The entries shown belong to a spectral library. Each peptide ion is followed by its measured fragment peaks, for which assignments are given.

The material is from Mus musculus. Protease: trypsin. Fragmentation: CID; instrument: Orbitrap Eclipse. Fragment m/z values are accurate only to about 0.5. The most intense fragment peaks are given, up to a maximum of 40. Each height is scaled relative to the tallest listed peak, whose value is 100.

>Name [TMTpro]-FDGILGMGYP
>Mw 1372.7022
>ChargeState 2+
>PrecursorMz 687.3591
279.0 [4] y2
438.1 [4]
456.8 [4]
470.7 [3]
481.1 [2]
507.6 [3]
519.9 [15]
521.1 [4]
548.4 [58]
549.2 [4]
586.9 [3]
595.8 [3]
607.3 [2]
615.8 [11]
629.2 [4]
630.0 [100]
630.8 [8]
641.8 [4]
645.9 [3]
647.3 [5]
651.6 [6]
662.8 [8]
666.5 [4]
669.2 [4]
669.9 [3]
676.0 [5]
678.4 [3] precursor-H2O²⁺
845.3 [5]
850.6 [9] b5
869.6 [3]
899.7 [3]
907.6 [4] b6
976.3 [6]
997.7 [3]
1031.7 [3]
1038.4 [6] b7
1095.6 [38] b8
1218.8 [4]
1258.4 [15] b9
1258.9 [10]
Certainty: firm

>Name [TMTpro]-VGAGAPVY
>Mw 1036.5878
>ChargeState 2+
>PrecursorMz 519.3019
169.1 [3]
182.1 [3] y1
197.1 [4]
330.7 [2]
377.7 [4]
378.2 [67] y3
379.2 [24] y3 isotope
400.3 [1]
404.3 [2] b1
414.9 [4]
418.4 [4]
424.9 [5]
428.9 [55]
429.8 [1]
444.9 [2]
451.3 [1]
475.4 [5]
481.4 [5]
491.4 [2]
496.3 [1]
501.4 [2]
506.3 [2]
507.4 [1]
508.5 [5]
510.4 [6] precursor-H2O²⁺
532.4 [2] b3
589.4 [1] b4
595.4 [3]
634.3 [2]
660.5 [100] b5
662.1 [2]
708.5 [1]
768.3 [1]
848.5 [1]
856.6 [11] b7
Certainty: firm

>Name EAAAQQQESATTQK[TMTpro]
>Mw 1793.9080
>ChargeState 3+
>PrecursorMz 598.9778
290.4 [5] y2²⁺
340.8 [4] y3²⁺
343.1 [4] b4
391.2 [8] y4²⁺
450.4 [5]
451.4 [39] y1
453.0 [4]
461.2 [4]
470.2 [4] y6²⁺
472.2 [5] b9²⁺
526.2 [4]
549.3 [11] b11-H2O²⁺
558.4 [5] b11²⁺
563.7 [6]
564.2 [4]
566.7 [9]
572.6 [6]
573.1 [7]
577.9 [13]
579.4 [36] y2
581.0 [17]
581.8 [8]
585.4 [3]
587.0 [100]
590.0 [8]
655.1 [5]
662.9 [5] y9²⁺
663.8 [7]
666.5 [3]
672.9 [4] b13²⁺
680.5 [4] y3
717.9 [5]
721.1 [3]
727.0 [5] y10²⁺
820.2 [4]
856.1 [4]
857.2 [3]
1014.3 [9] b10
1097.7 [4]
1115.5 [8] b11
Certainty: firm